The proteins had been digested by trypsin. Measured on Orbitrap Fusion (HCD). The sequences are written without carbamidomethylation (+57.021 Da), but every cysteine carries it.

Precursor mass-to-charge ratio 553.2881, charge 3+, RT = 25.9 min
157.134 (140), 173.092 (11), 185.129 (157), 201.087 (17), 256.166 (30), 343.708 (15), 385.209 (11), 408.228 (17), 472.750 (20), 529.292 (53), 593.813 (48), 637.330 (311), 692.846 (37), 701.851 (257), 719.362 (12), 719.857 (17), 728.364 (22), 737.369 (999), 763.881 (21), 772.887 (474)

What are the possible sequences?
LAAESELEEGRQVAR - very high

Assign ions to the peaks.
ion	m/z
y6++	343.708
y7++	408.228
y8++	472.750
y9++	529.292
y10++	593.813
y11++	637.330
y12++	701.851
y13++	737.369
y14++	772.887
b2+	185.129
b3+	256.166
b4+	385.209
y12-H2O++	692.846
y13-H2O++	728.364
y14-H2O++	763.881
a2+	157.134
internal AE-CO	173.092
internal AE	201.087

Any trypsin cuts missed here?
1 altogether: after R11.